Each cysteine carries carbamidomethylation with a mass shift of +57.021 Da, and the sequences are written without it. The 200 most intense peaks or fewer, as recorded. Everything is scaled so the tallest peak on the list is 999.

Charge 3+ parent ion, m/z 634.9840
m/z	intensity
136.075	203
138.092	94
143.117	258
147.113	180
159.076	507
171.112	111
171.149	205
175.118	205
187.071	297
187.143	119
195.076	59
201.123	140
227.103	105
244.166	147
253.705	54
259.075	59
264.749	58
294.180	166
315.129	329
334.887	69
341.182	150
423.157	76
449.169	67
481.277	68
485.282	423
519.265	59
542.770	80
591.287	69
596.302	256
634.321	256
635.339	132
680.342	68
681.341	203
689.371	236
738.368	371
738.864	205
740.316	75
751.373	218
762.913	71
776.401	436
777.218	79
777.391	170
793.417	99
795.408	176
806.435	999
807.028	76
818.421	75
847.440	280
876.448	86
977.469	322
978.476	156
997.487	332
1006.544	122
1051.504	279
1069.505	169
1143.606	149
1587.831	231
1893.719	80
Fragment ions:
y1 +K	147.113
y2 +F	294.180
y5 +STN	596.302
y7 +PI	806.435
y9 +SI	1006.544
y10 +H	1143.606
y13++ +GM(ox)Q	738.368
b2 +DA	187.071
b3 +Q	315.129
a2	159.076
y13++ iso1	738.864
Candidate sequences:
1. DAQIGM(ox)QHSIPISTNFK (confidence 0.99)
PTMs: oxidation on M6
Monoisotopic mass: 1901.9305 Da
Precursor mass error: -0.2 ppm
Matched intensity: 33%
Backbone bonds with an ion: 9 of 16
Precursor neutral mass: 1901.930 Da
Residues the ladder does not order: D1-A2, G5-Q7, S9-I10, P11-I12, S13-N15

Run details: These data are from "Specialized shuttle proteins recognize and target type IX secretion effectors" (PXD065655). Sample organism: Flavobacterium johnsoniae. Sample conditions: strain: CJ1827 (streptomycin-resistant derivative of ATCC 17061); material: cell lysate; medium: Casitone Yeast Extract (CYE); extract: anti-GFP co-immunoprecipitation after DSSO cross-linking. Protease for the digest: trypsin. Spectra from Q Exactive Plus. Charge deconvolution was applied to those fragments whose charge was readable.